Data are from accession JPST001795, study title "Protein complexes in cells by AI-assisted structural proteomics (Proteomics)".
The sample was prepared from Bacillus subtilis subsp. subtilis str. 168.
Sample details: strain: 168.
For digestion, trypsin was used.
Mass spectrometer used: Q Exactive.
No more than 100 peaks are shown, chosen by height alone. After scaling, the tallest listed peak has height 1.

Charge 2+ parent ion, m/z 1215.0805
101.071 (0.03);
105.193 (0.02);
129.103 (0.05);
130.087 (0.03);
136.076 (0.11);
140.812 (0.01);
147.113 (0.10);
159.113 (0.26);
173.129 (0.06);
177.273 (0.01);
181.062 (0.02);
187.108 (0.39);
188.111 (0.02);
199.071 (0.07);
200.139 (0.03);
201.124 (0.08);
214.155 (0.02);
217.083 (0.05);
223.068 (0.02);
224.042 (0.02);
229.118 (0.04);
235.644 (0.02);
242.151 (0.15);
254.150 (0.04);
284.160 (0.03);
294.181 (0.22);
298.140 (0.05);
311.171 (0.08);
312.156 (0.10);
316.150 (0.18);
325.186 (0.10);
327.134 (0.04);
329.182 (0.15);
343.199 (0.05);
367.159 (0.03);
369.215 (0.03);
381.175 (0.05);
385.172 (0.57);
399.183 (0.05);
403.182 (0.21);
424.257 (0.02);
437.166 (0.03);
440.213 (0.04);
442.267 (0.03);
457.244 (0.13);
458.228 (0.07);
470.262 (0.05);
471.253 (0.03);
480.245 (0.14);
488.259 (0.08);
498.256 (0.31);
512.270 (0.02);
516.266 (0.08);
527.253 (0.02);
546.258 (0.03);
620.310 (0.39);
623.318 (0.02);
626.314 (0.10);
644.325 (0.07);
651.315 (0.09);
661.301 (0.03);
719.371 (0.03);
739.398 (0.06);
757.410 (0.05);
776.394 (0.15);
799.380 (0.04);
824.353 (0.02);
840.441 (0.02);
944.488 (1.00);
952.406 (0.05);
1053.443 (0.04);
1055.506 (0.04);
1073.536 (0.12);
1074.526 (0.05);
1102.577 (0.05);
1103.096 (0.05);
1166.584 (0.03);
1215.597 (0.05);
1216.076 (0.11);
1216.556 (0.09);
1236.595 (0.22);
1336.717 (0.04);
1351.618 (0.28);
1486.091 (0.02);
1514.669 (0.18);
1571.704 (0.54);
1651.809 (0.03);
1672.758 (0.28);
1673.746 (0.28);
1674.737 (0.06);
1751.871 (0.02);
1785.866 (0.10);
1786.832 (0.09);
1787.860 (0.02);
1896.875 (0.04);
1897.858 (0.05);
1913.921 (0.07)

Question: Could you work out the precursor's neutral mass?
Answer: Neutral mass = 2 × (m/z − 1.00728) = 2428.146 Da.

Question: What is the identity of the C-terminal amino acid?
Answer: Lysine, written K.

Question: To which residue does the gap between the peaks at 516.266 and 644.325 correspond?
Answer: The gap amounts to 128.059; the matching residue is glutamine (Q) at residue mass 128.059.

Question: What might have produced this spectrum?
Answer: SVESIQLTGYDYEPAGVYYFK (prob. 99%)

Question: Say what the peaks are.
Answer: 944.49 (y8+), 385.17 (b4-H2O+), 1571.70 (y13+), 620.31 (y4+), 187.11 (b2+), 498.26 (b5-H2O+), 1672.76 (y14+), 1351.62 (y11+), 159.11 (a2+), 294.18 (y2+), 1236.60 (y10+), 403.18 (b4+), 316.15 (b3+), 329.18 (int SIQ), 776.39 (y6+), 242.15 (int IQ), 457.24 (y3+), 1073.54 (y9+), 136.08 (Imm-Y), 147.11 (y1+), 626.31 (b6-H2O+), 325.19 (int PAGV), 651.32 (int PAGVYY), 201.12 (int SI), 311.17 (int SIQ-H2O), 516.27 (b5+), 199.07 (int ES-H2O), 644.33 (b6+), 458.23 (int ESIQ), 739.40 (b7-H2O+), 173.13 (int SI-CO), 343.20 (int QLT), 217.08 (int ES), 129.10 (y1-H2O+), 298.14 (b3-H2O+), 757.41 (b7+), 440.21 (y3-NH3+), 1896.88 (y16-NH3+), 229.12 (int VE), 327.13 (int YY), 101.07 (Imm-Q), 437.17 (int TGYD), 719.37 (y5+), 130.09 (y1-NH3+), 442.27 (int SIQL), 188.11 (b2+ M+1), 214.16 (int IQ-CO), 840.44 (b8-H2O+)

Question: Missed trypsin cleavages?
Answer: Missed cleavages: none.